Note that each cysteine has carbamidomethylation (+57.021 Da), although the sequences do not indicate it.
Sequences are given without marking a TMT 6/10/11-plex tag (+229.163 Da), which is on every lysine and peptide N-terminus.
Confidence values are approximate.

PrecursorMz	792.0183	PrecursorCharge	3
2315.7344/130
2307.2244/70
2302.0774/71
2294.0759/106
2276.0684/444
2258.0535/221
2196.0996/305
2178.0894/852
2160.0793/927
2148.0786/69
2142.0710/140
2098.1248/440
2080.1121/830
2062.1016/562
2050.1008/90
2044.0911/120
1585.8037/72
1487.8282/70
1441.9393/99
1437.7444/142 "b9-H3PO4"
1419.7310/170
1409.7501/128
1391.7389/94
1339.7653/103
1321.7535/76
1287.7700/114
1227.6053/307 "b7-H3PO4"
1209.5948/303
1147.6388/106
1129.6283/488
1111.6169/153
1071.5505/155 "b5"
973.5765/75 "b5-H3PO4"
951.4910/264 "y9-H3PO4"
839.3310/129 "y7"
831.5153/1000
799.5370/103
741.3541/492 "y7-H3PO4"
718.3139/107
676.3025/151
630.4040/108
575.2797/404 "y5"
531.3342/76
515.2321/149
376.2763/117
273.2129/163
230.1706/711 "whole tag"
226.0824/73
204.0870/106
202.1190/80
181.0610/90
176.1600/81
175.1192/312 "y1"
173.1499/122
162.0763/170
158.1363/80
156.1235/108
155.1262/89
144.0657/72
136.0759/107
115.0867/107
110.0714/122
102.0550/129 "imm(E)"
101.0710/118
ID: TS[Phospho]SKESS[Phospho]PIPS[Phospho]PTSDR
ID confidence: 0.35
Also possible: TSS[Phospho]KESS[Phospho]PIPS[Phospho]PTSDR (prob. 0.20); T[Phospho]SSKESS[Phospho]PIPS[Phospho]PTSDR (prob. 0.15); TS[Phospho]SKES[Phospho]SPIPS[Phospho]PTSDR (prob. 0.10)
These differ only in where the modification sits.
Measured neutral mass: 2373.033 Da

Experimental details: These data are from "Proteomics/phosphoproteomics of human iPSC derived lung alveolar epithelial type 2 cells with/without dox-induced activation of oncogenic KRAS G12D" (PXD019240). Source organism: Homo sapiens. Sample details: strain: iPSC line with NKX2-1 GFP and SFTPC tdTomato reporters; material: iPSC-derived alveolar epithelial type 2 cells; genotype: doxycycline-inducible KRAS G12D in AAVS1; extract: phosphopeptide enrichment; tmt mix: doxycycline vs vehicle. Digestion protease: trypsin. Instrument | Q Exactive HF-X. Multiply charged fragments may be listed at their singly charged m/z, since the data were charge-deconvoluted.